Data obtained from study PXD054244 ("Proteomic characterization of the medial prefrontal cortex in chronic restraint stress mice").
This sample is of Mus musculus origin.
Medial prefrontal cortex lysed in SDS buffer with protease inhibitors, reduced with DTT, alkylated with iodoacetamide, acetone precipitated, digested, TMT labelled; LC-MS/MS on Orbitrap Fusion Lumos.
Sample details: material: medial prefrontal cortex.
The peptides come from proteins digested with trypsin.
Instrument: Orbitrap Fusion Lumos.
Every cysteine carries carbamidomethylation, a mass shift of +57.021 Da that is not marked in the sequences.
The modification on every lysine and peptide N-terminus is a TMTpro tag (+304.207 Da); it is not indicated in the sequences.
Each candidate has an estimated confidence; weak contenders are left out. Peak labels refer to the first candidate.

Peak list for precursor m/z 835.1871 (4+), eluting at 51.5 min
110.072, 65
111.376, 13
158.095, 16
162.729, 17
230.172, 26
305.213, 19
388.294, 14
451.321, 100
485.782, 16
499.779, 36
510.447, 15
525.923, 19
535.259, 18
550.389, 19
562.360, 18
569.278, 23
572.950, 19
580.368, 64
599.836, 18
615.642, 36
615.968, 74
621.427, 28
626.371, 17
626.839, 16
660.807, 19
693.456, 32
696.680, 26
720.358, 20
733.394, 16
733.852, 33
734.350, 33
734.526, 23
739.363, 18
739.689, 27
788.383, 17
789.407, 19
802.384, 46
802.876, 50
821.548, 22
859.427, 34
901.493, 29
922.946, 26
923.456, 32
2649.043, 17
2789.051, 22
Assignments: 451.321: y1; 580.368: y2; 693.456: y3; 923.456: b5; 569.278: b7(2+); 733.852: b10(2+); 802.384: b11(2+); 535.259: b11(3+); 572.950: b12(3+); 922.946: b13(2+); 615.642: b13(3+); 739.363: b16(3+); 660.807: b9-H2O(2+); 562.360: a2; 110.072: imm. H; 734.350: b10(2+) M+1
Putative peptide: REDSMVDNSQHLQIEELMNALEK
Confidence: probable
Modifications: only the fixed ones
Chemical formula: C128[13C]14H235N35[15N]4O48S2
Source protein: ERC protein 2 (Erc2, Q6PH08)
Protein positions: 789-811
Species: Mus musculus
Precursor neutral mass: 3336.719 Da
Residues the ladder does not order: R1-M5, V6-D7, N8-Q10, I14-E16, L17-A20